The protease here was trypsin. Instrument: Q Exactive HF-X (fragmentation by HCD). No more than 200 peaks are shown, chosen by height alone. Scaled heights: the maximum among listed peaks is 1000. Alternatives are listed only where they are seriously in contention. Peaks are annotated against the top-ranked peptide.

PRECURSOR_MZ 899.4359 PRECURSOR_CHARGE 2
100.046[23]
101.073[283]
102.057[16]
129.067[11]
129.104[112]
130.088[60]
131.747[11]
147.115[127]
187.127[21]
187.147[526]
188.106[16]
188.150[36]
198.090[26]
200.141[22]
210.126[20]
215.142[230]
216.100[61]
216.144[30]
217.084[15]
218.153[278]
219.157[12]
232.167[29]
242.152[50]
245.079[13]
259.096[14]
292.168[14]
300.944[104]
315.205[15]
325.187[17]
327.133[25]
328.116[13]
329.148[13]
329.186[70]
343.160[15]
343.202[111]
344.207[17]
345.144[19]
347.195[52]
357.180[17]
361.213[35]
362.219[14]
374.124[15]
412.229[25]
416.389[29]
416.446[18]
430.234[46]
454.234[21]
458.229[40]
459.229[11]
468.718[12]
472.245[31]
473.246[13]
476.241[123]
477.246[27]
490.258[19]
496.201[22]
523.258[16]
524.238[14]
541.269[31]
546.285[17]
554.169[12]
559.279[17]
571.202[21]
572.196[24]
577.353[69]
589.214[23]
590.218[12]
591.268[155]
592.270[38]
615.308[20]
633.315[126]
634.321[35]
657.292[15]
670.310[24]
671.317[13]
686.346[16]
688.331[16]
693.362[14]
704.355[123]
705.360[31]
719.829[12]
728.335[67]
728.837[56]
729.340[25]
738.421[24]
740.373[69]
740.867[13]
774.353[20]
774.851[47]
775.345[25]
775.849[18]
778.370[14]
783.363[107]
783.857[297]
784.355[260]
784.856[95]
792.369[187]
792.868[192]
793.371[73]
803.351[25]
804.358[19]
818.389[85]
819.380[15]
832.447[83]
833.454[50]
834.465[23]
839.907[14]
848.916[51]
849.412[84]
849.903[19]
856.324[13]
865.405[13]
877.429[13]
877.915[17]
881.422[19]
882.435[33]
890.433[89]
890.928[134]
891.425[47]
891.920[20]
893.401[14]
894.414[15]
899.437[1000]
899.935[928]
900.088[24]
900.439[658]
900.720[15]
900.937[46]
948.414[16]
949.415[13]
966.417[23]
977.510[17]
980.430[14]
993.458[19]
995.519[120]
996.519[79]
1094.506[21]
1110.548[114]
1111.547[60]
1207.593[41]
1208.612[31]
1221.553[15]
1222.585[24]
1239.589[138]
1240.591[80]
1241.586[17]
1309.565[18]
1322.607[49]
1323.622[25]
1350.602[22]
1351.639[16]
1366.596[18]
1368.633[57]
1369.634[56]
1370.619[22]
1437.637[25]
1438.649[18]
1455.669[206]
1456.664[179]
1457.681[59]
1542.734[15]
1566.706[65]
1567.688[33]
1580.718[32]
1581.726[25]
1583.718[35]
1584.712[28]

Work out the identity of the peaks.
{"147.115": "y1", "218.153": "y2", "347.195": "y3", "476.241": "y4", "591.268": "y5", "704.355": "y6", "832.447": "y7", "995.519": "y8", "1110.548": "y9", "1239.589": "y10", "1368.633": "y11", "1455.669": "y12", "728.335": "y12²⁺", "1583.718": "y13", "792.369": "y13²⁺", "848.916": "y14²⁺", "215.142": "b2", "343.202": "b3", "430.234": "b4", "559.279": "b5", "688.331": "b6", "803.351": "b7", "966.417": "b8", "1094.506": "b9", "1207.593": "b10", "1580.718": "b13", "129.104": "y1-H2O", "130.088": "y1-NH3", "200.141": "y2-H2O", "329.186": "y3-H2O", "458.229": "y4-H2O", "686.346": "y6-H2O", "977.510": "y8-H2O", "1437.637": "y12-H2O", "719.829": "y12-NH3²⁺", "1566.706": "y13-NH3", "783.363": "y13-H2O²⁺", "783.857": "y13-NH3²⁺", "839.907": "y14-H2O²⁺", "325.187": "b3-H2O", "412.229": "b4-H2O", "541.269": "b5-H2O", "670.310": "b6-H2O", "948.414": "b8-H2O", "187.147": "a2", "315.205": "a3", "890.433": "precursor-H2O²⁺", "890.928": "precursor-NH3²⁺", "899.437": "precursor²⁺", "188.106": "int(QS-CO)", "198.090": "int(QS-H2O)", "216.100": "int(QS)", "217.084": "int(SE)", "242.152": "int(LQ)", "245.079": "int(ED)", "259.096": "int(EE)", "292.168": "int(YK)", "327.133": "int(QSE-H2O)", "345.144": "int(QSE)", "374.124": "int(EED)", "101.073": "immonium Q", "102.057": "immonium E", "188.150": "a2+i", "216.144": "b2+i", "219.157": "y2+i", "344.207": "b3+i", "459.229": "y4-H2O+i", "477.246": "y4+i", "592.270": "y5+i", "671.317": "b6-H2O+i", "705.360": "y6+i", "728.837": "y12²⁺+i", "729.340": "y12²⁺+2i", "784.355": "y13-NH3²⁺+i", "784.856": "y13-NH3²⁺+2i", "792.868": "y13²⁺+i", "793.371": "y13²⁺+2i", "804.358": "b7+i", "833.454": "y7+i", "834.465": "y7+2i", "849.412": "y14²⁺+i", "891.425": "precursor-NH3²⁺+i", "891.920": "precursor-NH3²⁺+2i", "899.935": "precursor²⁺+i", "900.439": "precursor²⁺+2i", "900.937": "precursor²⁺+3i", "949.415": "b8-H2O+i", "996.519": "y8+i", "1111.547": "y9+i", "1240.591": "y10+i", "1241.586": "y10+2i", "1369.634": "y11+i", "1438.649": "y12-H2O+i", "1456.664": "y12+i", "1581.726": "b13+i", "1584.712": "y13+i"}

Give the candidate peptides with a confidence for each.
TLQSEEDYKIDEEAK
ID confidence: 99%